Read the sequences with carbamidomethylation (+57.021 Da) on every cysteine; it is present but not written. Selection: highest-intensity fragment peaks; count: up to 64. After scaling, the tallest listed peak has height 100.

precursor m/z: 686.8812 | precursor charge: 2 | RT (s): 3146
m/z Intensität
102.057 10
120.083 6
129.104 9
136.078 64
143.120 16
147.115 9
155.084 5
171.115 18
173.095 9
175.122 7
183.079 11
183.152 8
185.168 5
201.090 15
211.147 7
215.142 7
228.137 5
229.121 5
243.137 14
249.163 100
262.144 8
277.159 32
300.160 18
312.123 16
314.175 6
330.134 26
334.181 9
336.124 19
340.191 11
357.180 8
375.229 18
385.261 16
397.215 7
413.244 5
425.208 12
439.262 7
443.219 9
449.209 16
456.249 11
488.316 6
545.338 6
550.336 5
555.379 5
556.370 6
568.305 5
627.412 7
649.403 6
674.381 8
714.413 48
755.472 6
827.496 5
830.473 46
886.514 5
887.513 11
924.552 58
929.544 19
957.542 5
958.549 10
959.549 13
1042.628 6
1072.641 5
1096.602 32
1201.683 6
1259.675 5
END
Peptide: LYGDPLPEIVEK [very strong]
Mods: none; Molecular formula: C64H101N13O20; Calculated mass: 1371.7286 Da; Matched intensity: 56%; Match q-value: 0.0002; Protein match: DNA polymerase III PolC-type (polC, A0AAW8RE42); Position in protein: 844-855; Neutral mass: 1371.748 Da; Stretches of unproven order: P7-E8, V10-E11
Peak identities: {"249.163": "a(2)", "136.078": "imm Y", "924.552": "y(8)", "714.413": "y(6)", "277.159": "b(2)", "1096.602": "y(10)", "336.124": "int. YGD", "375.229": "y(3)", "449.209": "b(4)", "243.137": "int. EI", "340.191": "int. LPE", "102.057": "imm E", "147.115": "y(1)", "334.181": "b(3)", "129.104": "y(1)-H2O", "183.152": "int. PL-CO", "215.142": "int. EI-CO", "439.262": "int. PEIV", "211.147": "int. PL", "488.316": "y(4)", "649.403": "int. PLPEIV", "568.305": "int. PEIVE", "827.496": "y(7)", "1259.675": "y(11)", "229.121": "int. VE"}

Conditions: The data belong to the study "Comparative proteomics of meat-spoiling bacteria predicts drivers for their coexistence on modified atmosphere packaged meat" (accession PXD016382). Experimental condition: material: bacterial cells; medium: meat simulation medium; time: exponential growth phase. Protease: trypsin. Spectra were recorded on Q Exactive HF-X using HCD fragmentation.